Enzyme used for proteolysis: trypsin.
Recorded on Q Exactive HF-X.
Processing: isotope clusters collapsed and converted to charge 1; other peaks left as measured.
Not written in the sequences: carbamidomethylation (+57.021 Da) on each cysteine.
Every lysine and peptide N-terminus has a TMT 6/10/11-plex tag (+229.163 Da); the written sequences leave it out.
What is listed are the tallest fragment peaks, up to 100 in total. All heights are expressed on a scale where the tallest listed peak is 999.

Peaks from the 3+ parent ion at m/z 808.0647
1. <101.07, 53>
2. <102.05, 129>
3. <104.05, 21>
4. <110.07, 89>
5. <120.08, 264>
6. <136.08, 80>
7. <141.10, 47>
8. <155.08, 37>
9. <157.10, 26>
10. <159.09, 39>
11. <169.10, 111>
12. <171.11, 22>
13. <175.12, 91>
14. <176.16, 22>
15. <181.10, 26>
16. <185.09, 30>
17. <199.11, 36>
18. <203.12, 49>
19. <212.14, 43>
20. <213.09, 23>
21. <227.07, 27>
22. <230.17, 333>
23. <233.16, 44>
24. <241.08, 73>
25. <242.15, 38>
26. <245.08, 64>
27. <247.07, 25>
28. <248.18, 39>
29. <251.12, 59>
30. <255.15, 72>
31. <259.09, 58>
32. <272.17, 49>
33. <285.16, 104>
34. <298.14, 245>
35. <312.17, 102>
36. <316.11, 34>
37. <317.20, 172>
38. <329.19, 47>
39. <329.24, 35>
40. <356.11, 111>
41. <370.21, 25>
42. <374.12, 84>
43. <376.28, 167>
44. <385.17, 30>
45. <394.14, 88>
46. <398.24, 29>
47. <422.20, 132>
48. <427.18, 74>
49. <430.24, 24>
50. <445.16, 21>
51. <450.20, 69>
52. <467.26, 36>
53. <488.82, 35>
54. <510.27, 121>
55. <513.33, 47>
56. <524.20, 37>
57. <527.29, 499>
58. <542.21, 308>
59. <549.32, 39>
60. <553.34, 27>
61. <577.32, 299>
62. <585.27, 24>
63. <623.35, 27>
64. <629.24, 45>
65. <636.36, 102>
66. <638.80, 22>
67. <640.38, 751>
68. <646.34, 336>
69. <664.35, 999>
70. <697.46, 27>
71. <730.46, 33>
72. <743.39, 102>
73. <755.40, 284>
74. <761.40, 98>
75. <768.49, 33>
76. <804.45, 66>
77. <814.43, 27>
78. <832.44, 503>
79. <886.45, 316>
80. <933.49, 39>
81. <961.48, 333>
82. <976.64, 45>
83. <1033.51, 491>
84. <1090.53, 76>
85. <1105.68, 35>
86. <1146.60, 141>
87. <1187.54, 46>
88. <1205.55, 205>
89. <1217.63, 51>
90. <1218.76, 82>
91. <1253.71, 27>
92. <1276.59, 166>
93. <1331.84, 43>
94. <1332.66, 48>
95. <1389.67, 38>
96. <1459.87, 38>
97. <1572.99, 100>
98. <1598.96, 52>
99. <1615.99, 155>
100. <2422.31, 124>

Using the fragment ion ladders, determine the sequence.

The neutral mass of the precursor (m/z 808.0647, 3+) is 2421.172 Da.

Reading from the C-terminal end, the y series starts at water plus a proton (19.018):
y1 175.12: +156.10 = R
y2 272.17: +97.05 = P
y3 329.19: +57.02 = G
y4 430.24: +101.05 = T
y5 527.29: +97.05 = P
y6 640.38: +113.09 = L/I
y7 755.40: +115.02 = D
y8 886.45: +131.05 = M
y9 1033.51: +147.06 = F
y10 1146.60: +113.09 = L/I
y11 1217.63: +71.03 = A
y12 1332.66: +115.03 = D
Difference between MH+ and the last y ion: 1089.52 = a gap (residues unknown)

b-ion ladder, read starting at the N-terminus, from a single proton (1.007):
b1 317.20: +316.19 = S with the terminal +229.16
b3 577.32: +260.12 = possibly L/I + M(+15.99), or P + Y
b4 664.35: +87.03 = S
b5 761.40: +97.05 = P
b6 832.44: +71.04 = A
b7 961.48: +129.04 = E
b8 1090.53: +129.05 = E
b9 1205.55: +115.02 = D
b10 1276.59: +71.04 = A
b11 1389.67: +113.08 = L/I

Sequence with mass gaps: S[260.12]SPAEEDALFMDLPTGPR. Any L could be I.

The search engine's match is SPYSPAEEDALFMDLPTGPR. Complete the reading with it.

260.12 Da is PY, whose residues add up to 260.116.
Peptide mass: 2421.173 Da (calculated).

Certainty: 99%
Labelled peaks: b4 = 664.35, y6 = 640.38, b6 = 832.44, y5 = 527.29, y9 = 1033.51, b4-H2O = 646.34, cleaved tag = 230.17, b7 = 961.48, y8 = 886.45, internal-PAEED = 542.21, b3 = 577.32, y7 = 755.40, F immonium = 120.08, internal-PAE = 298.14, b9 = 1205.55, b1 = 317.20, b10 = 1276.59, y10 = 1146.60, E immonium = 102.05, y5-NH3 = 510.27, internal-EED-H2O = 356.11, internal-PA = 169.10, a4 = 636.36, b5-H2O = 743.39, y3-NH3 = 312.17, b5 = 761.40, y1 = 175.12, internal-FMD = 394.14, internal-EED = 374.12, Y immonium = 136.08, b8 = 1090.53, internal-PAEE = 427.18, internal-EE-H2O = 241.08, y2-NH3 = 255.15, a6 = 804.45, internal-ED = 245.08, internal-EE = 259.09, y11 = 1217.63, y2 = 272.17, y12 = 1332.66, internal-PA-CO = 141.10, y3 = 329.19, b9-H2O = 1187.54, a7 = 933.49, a3 = 549.32, b11 = 1389.67, internal-GP = 155.08, internal-PT = 199.11, internal-EDA = 316.11, internal-SPAE = 385.17, internal-SP = 185.09, internal-ED-H2O = 227.07, y6-NH3 = 623.35, b6-H2O = 814.43, internal-SP-CO = 157.10, internal-PT-H2O = 181.10, internal-MD = 247.07, y4 = 430.24, internal-PT-CO = 171.11, internal-AEED = 445.16, M immonium = 104.05